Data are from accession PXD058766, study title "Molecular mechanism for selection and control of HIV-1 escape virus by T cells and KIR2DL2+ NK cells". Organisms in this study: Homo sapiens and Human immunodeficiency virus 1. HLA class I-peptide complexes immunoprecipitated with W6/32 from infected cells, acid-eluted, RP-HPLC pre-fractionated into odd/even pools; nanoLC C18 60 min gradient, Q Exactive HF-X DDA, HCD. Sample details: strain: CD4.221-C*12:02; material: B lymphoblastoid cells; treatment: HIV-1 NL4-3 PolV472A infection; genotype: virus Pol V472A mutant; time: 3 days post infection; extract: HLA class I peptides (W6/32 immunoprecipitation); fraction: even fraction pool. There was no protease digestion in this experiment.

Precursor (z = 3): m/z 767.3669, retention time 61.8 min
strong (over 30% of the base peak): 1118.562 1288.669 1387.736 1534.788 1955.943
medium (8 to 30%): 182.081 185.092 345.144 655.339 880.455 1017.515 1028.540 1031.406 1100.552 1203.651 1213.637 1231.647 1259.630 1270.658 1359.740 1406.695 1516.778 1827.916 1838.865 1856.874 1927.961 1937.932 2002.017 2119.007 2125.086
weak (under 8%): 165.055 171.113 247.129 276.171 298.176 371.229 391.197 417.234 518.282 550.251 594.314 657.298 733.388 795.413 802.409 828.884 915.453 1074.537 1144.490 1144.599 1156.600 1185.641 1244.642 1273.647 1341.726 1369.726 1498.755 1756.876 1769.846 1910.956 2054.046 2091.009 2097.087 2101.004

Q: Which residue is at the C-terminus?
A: Residue: tyrosine (Y).

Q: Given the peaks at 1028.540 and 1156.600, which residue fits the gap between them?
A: The two peaks differ by 128.060; this matches glutamine (Q), residue mass 128.059.

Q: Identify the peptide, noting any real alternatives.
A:
#1 PTGTYHGDSDLQLDRISVYY - 0.99

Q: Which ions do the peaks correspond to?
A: 171.113 is a2, 182.081 is y1, 345.144 is y2, 657.298 is b6, 828.884 is b15++, 915.453 is y7, 1028.540 is y8, 1031.406 is b10, 1144.490 is b11, 1156.600 is y9, 1769.846 is b16, 1838.865 is b17-H2O, 1856.874 is b17, 1927.961 is a18, 1937.932 is b18-H2O, 1955.943 is b18, 2091.009 is a19, 2101.004 is b19-H2O, 2119.007 is b19
Probably co-isolated: KFDTQLFHTIGVE, charge 2, m/z 767.90; its peaks: 247.129 is y2, 276.171 is b2, 391.197 is b3, 417.234 is y4, 518.282 is y5, 655.339 is y6, 733.388 is b6, 802.409 is y7, 880.455 is b7, 1017.515 is b8, 1118.562 is b9, 1144.599 is y10, 1231.647 is b10, 1259.630 is y11, 1288.669 is b11, 1387.736 is b12, 1406.695 is y12